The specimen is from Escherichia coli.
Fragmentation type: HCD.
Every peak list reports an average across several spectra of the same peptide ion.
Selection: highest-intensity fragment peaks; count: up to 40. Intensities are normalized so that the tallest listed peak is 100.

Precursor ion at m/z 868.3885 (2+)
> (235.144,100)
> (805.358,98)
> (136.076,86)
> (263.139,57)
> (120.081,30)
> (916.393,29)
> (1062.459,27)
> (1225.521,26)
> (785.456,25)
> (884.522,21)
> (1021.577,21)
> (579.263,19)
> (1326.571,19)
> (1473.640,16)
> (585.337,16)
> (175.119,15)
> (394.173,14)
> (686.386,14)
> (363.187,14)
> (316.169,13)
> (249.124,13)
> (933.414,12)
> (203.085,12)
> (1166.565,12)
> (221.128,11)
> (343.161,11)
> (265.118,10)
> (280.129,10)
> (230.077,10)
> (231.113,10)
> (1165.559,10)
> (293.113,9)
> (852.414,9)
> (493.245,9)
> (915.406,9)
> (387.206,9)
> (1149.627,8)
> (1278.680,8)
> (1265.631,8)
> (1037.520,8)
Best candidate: YVFTYEQPESESEK (very high)
PTMs: none | Elemental formula: C78H110N16O29 | Calculated mass: 1734.7625 Da | Cleavages seen: 8 of 13
Peak identities:
> (235.144,100) a2
> (805.358,98) y7
> (136.076,86) imm(Y)
> (263.139,57) b2
> (120.081,30) imm(F)
> (916.393,29) y8-NH3
> (1062.459,27) y9
> (1225.521,26) y10
> (785.456,25) ?
> (884.522,21) ?
> (1021.577,21) ?
> (579.263,19) y5
> (1326.571,19) y11
> (1473.640,16) y12
> (585.337,16) ?
> (175.119,15) ?
> (394.173,14) y7-H2O^2+
> (686.386,14) ?
> (363.187,14) y3
> (316.169,13) ?
> (249.124,13) internal FT
> (933.414,12) y8
> (203.085,12) ?
> (1166.565,12) ?
> (221.128,11) internal FT-CO
> (343.161,11) ?
> (265.118,10) internal TY
> (280.129,10) ?
> (230.077,10) ?
> (231.113,10) internal FT-H2O
> (1165.559,10) ?
> (293.113,9) internal YE
> (852.414,9) ?
> (493.245,9) b4-H2O
> (915.406,9) y8-H2O
> (387.206,9) ?
> (1149.627,8) ?
> (1278.680,8) ?
> (1265.631,8) ?
> (1037.520,8) ?